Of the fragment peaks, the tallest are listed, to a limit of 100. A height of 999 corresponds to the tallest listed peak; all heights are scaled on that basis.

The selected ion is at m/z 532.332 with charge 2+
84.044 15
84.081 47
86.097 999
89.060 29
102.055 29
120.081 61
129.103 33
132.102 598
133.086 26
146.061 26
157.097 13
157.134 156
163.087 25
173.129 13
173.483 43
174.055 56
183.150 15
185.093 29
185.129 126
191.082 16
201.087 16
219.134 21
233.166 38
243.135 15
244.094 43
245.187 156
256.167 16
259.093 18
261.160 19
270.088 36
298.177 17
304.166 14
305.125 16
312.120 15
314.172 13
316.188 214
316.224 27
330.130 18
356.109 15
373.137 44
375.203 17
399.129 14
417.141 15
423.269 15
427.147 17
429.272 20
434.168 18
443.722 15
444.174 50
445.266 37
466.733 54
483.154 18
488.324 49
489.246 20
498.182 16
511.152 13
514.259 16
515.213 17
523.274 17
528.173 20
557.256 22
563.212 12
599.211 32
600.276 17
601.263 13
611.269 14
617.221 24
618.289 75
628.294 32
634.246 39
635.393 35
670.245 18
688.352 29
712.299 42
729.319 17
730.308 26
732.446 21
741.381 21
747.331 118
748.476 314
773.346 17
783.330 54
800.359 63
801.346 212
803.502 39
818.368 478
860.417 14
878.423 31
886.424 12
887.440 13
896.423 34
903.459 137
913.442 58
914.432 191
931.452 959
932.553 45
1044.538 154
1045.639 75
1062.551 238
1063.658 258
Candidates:
- FLKVFLPSL: favoured
- FLKVFIPSL: outside chance
These differ only by I and L, which have the same mass.
Observed mass: 1062.649 Da
Ion assignments under the best match: 132.10: y_1 | 219.13: y_2 | 316.19: y_3 | 429.27: y_4 | 803.50: y_7 | 261.16: b_2 | 488.32: b_4 | 635.39: b_5 | 748.48: b_6 | 423.27: b_7++ | 298.18: y_3-H2O | 233.17: a_2 | 1063.66: precursor | 84.08: Imm-K-NH3 | 86.10: Imm-L/I | 120.08: Imm-F

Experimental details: Sample: Homo sapiens. The sample: run type: fraction series; strain: SK-N-MC expressing HLA-A*02:01; material: cells; health: Ewing sarcoma; treatment: untreated; extract: HLA class I peptides (bb7.2 immunoprecipitation); fraction: 4. Take into account that no protease digestion was applied to these peptides. The experiment used Orbitrap Fusion as its mass spectrometer.